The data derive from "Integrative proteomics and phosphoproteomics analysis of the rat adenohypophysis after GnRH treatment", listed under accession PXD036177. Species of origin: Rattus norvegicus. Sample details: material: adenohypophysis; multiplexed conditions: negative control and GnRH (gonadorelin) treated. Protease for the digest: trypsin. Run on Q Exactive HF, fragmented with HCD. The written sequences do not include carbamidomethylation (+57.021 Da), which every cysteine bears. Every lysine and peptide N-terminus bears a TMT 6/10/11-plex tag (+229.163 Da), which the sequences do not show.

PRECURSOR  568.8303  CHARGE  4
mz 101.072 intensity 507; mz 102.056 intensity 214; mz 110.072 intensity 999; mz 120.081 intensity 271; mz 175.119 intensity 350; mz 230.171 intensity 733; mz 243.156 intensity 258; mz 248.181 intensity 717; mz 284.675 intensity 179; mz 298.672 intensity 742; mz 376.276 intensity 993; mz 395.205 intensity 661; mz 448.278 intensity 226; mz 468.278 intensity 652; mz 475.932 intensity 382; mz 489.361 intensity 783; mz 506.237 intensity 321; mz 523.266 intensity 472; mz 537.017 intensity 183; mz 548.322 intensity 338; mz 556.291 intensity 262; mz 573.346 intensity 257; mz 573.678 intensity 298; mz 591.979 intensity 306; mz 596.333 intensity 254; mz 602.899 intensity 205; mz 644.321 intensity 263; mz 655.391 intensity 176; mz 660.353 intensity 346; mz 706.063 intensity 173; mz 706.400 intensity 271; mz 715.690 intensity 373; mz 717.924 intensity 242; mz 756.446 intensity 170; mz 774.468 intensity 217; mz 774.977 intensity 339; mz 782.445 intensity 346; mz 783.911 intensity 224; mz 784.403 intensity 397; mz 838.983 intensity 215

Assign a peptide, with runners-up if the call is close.
THQLEDDKMNIIK 0.99

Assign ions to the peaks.
imm. H	110.072
y1	376.276
y2	489.361
b3 2+	298.672
cleaved tag	230.171
b2	468.278
imm. Q	101.072
b8 3+	475.932
y9 2+	782.445
b3	596.333
y8 2+	717.924
y10 2+	838.983
imm. E	102.056
y6 2+	602.899

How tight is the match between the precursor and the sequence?
Calc. m/z 568.8289, error +2.4 ppm.